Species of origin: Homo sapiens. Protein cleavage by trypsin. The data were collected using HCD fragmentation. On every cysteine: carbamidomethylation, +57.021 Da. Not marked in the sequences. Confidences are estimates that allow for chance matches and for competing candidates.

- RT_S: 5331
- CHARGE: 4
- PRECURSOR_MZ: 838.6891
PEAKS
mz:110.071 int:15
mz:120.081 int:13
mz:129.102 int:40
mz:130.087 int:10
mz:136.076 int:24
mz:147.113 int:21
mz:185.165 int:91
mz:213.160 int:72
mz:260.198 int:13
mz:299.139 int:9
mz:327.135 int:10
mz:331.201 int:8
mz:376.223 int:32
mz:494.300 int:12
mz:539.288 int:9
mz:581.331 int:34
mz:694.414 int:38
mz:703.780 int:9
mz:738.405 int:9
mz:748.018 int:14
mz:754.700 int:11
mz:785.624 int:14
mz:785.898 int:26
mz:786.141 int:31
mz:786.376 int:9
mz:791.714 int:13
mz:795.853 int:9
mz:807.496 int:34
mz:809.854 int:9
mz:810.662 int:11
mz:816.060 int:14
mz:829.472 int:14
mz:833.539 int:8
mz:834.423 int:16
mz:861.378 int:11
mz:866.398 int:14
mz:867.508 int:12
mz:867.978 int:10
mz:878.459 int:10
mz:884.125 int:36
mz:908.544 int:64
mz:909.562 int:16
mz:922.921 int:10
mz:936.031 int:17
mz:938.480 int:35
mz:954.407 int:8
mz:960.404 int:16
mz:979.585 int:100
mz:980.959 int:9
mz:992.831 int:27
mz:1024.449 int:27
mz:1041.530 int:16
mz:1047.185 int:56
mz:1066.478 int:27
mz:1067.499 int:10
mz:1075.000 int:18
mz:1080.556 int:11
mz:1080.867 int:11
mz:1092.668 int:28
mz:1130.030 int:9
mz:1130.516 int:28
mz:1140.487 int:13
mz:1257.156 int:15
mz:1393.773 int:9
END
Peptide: IVYYYHDADGHFHLIDGDKIATLISSFLK
Certainty: 0.90
Elemental formula: C158H231N37O44; Error: +8.9 ppm; Bonds covered: 19 of 28; Organism: Homo sapiens; Precursor neutral mass: 3350.727 Da; Residues whose order the peaks leave open: I1-V2, D7-D9, G10-F12, I15-D18, S26-F27
Peak identities: 110.071: imm H; 120.081: imm F; 129.102: y1-H2O; 130.087: y1-NH3; 136.076: imm Y; 147.113: y1; 185.165: a2; 213.160: b2; 260.198: y2; 299.139: int. YY-CO; 327.135: int. YY; 376.223: b3; 494.300: y4; 539.288: b4; 581.331: y5; 694.414: y6; 791.714: b20³⁺; 807.496: y7; 809.854: b13²⁺; 834.423: parent-NH3⁴⁺; 866.398: b14²⁺; 867.508: y16²⁺; 884.125: y24³⁺; 908.544: y8; 936.031: y17²⁺; 938.480: y25³⁺; 979.585: y9; 992.831: y26³⁺; 1047.185: y27³⁺; 1066.478: b18²⁺; 1092.668: y10; 1130.516: b19²⁺; 1140.487: b9; 1257.156: y23²⁺